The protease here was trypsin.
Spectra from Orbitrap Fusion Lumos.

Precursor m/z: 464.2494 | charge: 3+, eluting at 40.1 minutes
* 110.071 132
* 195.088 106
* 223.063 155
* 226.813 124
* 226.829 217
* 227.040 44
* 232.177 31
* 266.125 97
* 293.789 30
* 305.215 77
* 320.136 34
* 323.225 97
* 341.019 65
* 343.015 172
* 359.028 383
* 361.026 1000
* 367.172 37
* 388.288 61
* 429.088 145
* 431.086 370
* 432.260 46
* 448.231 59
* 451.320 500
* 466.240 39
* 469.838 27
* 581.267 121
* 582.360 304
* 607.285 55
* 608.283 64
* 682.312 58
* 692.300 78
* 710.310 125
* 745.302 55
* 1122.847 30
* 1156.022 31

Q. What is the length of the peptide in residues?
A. It contains 10 residues.

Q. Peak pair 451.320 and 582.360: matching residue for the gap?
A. Measured gap 131.040 versus residue mass 131.040: a match to methionine (M).

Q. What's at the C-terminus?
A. K (lysine).

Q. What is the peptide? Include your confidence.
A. GHATVDEVMK[TMTpro]
Match probability: 99%

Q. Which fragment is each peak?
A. y1 (451.320), y2 (582.360), b2 (195.088), b3 (266.125), b4 (367.172), b5 (466.240), b6 (581.267), b7 (710.310), b5-H2O (448.231), b7-H2O (692.300), a7 (682.312), imm. H (110.071), tag ion (305.215)

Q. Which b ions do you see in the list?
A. b2, b3, b4, b5, b6 and b7.

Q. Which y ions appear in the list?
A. y1 and y2.